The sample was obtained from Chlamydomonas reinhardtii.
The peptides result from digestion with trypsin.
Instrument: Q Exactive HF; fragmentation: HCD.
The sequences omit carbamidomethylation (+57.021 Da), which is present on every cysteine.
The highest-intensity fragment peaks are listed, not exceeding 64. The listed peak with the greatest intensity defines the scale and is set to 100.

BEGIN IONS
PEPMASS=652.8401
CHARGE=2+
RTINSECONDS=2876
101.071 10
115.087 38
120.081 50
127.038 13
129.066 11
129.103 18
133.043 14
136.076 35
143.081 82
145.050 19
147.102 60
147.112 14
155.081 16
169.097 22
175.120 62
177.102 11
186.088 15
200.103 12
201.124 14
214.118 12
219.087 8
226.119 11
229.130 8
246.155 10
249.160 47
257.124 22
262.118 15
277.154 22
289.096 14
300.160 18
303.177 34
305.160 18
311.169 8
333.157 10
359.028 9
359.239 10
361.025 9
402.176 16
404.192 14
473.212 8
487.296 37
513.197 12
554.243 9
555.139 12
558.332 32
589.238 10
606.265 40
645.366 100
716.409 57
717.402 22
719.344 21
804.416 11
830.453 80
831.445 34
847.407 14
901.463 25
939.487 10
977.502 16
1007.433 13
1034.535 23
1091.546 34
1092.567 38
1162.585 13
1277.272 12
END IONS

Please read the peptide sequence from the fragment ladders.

The neutral mass of the precursor (m/z 652.8401, 2+) is 1303.666 Da.

y series, C-terminal residue first, counted from water plus a proton (19.018):
y1 175.120: +156.102 = R
y2 246.155: +71.035 = A
y3 359.239: +113.084 = L/I
y ion 487.296: +128.057 = a gap that may be Q, or A + G (this step gives no order)
y ion 558.332: +71.036 = A
y ion 645.366: +87.034 = S
y ion 716.409: +71.043 = A
y ion 830.453: +114.044 = N
y ion 977.502: +147.049 = F
y ion 1034.535: +57.033 = G
y ion 1091.546: +57.011 = G
y ion 1162.585: +71.039 = A
From the final y ion to the whole peptide (MH+): 142.09 = possibly A + A

The b series goes from the N-terminus, and its starting value is a proton (1.007):
b2 143.081: +142.074 = possibly A + A
b3 214.118: +71.037 = A

Together the steps give [142.074 Da]AGGFNASA[128.057 Da]LAR, with each open stretch written as its mass. Read L as L or I.

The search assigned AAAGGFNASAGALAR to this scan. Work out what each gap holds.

AA weighs 142.074, for the gap of 142.074.
GA weighs 128.059, for the gap of 128.057.
Whole peptide: calculated 1303.663 Da, measured 1303.666.

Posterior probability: 99%
Annotation:
* 645.366 = y7
* 143.081 = b2
* 830.453 = y9
* 175.120 = y1
* 716.409 = y8
* 120.081 = Imm-F
* 115.087 = a2
* 487.296 = y5
* 1091.546 = y12
* 558.332 = y6
* 1034.535 = y11
* 257.124 = internal AAGG
* 977.502 = y10
* 186.088 = internal NA
* 262.118 = internal FN
* 1162.585 = y13
* 200.103 = internal AAG
* 214.118 = b3
* 129.066 = internal AG
* 246.155 = y2
* 359.239 = y3
* 101.071 = internal AG-CO
* 333.157 = internal FNA
* 229.130 = y2-NH3